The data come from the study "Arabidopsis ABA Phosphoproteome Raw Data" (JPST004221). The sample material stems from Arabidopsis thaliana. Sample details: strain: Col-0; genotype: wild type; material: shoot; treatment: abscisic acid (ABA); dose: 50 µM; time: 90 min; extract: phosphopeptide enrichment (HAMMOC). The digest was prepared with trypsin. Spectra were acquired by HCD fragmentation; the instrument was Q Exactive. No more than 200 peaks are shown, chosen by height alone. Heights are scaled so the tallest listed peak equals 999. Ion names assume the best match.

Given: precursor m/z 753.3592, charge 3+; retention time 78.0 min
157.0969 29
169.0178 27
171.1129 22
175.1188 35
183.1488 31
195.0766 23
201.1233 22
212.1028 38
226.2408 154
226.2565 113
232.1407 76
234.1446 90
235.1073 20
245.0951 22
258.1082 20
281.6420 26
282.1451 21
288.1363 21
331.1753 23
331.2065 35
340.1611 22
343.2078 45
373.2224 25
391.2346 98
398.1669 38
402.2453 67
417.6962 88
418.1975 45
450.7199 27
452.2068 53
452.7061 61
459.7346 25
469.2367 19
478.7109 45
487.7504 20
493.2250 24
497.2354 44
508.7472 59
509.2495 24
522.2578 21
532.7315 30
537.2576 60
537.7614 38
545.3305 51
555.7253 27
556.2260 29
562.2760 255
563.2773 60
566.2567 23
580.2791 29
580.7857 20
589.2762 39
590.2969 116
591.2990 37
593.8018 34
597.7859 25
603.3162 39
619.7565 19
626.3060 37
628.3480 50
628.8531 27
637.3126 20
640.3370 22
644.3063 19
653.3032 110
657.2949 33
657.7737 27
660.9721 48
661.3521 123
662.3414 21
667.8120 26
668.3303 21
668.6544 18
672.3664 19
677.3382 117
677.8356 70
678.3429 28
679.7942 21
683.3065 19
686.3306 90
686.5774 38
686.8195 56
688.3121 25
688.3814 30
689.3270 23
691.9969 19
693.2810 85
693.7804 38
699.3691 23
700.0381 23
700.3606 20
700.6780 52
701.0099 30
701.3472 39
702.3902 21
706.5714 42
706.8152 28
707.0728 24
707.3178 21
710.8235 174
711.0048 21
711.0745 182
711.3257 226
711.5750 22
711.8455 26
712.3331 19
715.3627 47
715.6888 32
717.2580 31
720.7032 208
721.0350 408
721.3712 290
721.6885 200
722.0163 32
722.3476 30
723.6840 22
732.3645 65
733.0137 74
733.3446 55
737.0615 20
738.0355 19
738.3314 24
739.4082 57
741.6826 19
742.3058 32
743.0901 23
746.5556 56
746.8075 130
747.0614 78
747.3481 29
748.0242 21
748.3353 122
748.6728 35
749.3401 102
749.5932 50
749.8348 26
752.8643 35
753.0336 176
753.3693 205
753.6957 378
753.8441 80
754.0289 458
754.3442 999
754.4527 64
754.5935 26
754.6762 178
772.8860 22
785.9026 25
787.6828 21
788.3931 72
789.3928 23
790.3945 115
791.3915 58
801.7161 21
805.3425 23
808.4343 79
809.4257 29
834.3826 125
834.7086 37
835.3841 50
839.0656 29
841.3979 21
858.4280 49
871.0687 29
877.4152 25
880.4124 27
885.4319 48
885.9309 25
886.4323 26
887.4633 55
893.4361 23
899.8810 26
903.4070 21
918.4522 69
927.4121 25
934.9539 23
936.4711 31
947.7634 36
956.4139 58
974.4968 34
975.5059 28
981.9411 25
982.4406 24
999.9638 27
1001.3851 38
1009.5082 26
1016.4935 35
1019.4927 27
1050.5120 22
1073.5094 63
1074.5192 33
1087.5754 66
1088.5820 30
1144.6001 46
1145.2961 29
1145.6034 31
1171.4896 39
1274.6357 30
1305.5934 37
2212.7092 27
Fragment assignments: 234.1446 (y(2)), 590.2969 (y(5)), 834.3826 (y(7)), 417.6962 (y(7) 2+), 1001.3851 (y(8)), 1171.4896 (y(10)), 391.2346 (b(3)), 603.3162 (b(5)), 788.3931 (b(7)), 887.4633 (b(8)), 974.4968 (b(9)), 487.7504 (b(9) 2+), 1087.5754 (b(10)), 1144.6001 (b(11)), 903.4070 (y(8)-H3PO4), 452.2068 (y(8)-H3PO4 2+), 1016.4935 (y(9)-H3PO4), 508.7472 (y(9)-H3PO4 2+), 1073.5094 (y(10)-H3PO4), 537.2576 (y(10)-H3PO4 2+), 593.8018 (y(11)-H3PO4 2+), 637.3126 (y(12)-H3PO4 2+), 885.4319 (y(17)-H3PO4 2+), 373.2224 (b(3)-H2O), 785.9026 (b(15)-H3PO4 2+), 720.7032 (p-H3PO4 3+), 747.3481 (p-H2O 3+), 398.1669 (int(PDGQ)), 497.2354 (int(PDGQV)), 418.1975 (y(7) 2+ M+1), 452.7061 (y(8)-H3PO4 2+ M+1), 509.2495 (y(9)-H3PO4 2+ M+1), 537.7614 (y(10)-H3PO4 2+ M+1), 591.2990 (y(5) M+1), 721.0350 (p-H3PO4 3+ M+1), 721.3712 (p-H3PO4 3+ M+2), 789.3928 (b(7) M+1), 835.3841 (y(7) M+1), 885.9309 (y(17)-H3PO4 2+ M+1), 886.4323 (y(17)-H3PO4 2+ M+2), 975.5059 (b(9) M+1), 1074.5192 (y(10)-H3PO4 M+1), 1088.5820 (b(10) M+1), 1145.6034 (b(11) M+1)
Matches: {"KYVPDGQVSLGLS(ph)PM(ox)PC(cam)VSK": "99%"}
Mods: phosphorylation on S13, oxidation on M15 and carbamidomethylation on C17 | Calculated monoisotopic mass: 2257.0524 Da | Precursor error: +1.5 ppm | Share of listed intensity explained: 24% | Backbone bonds with an ion: 11 of 19 | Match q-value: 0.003 | Measured neutral mass: 2257.056 Da